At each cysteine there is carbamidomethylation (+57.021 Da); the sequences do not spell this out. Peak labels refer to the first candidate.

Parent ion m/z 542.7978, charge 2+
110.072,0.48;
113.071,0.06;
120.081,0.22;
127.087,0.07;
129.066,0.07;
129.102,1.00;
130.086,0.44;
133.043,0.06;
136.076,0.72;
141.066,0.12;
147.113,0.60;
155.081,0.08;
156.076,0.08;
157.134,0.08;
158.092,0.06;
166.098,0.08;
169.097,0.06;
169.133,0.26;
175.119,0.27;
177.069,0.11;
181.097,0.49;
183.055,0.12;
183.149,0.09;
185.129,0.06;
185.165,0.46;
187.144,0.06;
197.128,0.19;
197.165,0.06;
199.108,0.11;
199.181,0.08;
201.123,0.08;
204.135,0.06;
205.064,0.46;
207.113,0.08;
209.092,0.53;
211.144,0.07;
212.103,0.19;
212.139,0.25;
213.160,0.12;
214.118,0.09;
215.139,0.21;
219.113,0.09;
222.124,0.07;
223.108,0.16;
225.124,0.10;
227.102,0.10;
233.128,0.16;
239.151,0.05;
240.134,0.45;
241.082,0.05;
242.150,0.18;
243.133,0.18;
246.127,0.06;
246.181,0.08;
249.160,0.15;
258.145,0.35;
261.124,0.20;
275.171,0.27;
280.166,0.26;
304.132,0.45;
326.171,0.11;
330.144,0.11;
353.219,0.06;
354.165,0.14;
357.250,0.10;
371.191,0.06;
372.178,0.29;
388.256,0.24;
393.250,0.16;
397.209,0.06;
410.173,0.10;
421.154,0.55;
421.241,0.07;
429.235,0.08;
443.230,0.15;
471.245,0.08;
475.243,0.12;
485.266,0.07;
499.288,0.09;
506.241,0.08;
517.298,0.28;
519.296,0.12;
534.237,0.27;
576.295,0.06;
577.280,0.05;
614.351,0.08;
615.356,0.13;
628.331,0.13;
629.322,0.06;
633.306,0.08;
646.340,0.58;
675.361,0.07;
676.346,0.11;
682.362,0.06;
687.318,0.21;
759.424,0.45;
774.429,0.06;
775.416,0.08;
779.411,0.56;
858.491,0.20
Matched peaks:
147.113	y1 +K
275.171	y2 +Q
388.256	y3 +L
517.298	y4 +E
646.340	y5 +E
759.424	y6 +I
858.491	y7 +V
227.102	b2 +EP
326.171	b3 +V
129.102	y1-H2O
130.086	y1-NH3
258.145	y2-NH3
499.288	y4-H2O
628.331	y5-H2O
209.092	b2-H2O
421.241	b4-H2O
199.108	a2
354.165	int(IEE-H2O)
371.191	int(ELQ)
372.178	int(IEE)
471.245	int(VIEE)
Best candidate: EPVIEELQK [99%]
Modifications: none; Chemical formula: C48H81N11O17; Precursor mass error: -0.1 ppm; Bonds covered: 7 of 8; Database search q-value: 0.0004

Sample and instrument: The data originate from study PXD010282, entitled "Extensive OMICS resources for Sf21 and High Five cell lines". Species in the dataset: Spodoptera frugiperda and Trichoplusia ni. The sample: strain: Sf21; material: cells; extract: tryptic peptides, high pH reversed-phase prefractionated; method: MaxQuant Andromeda peak list, HCD FTMS. The protease here was trypsin. Where isotope peaks gave a fragment's charge, it was converted to its singly charged m/z.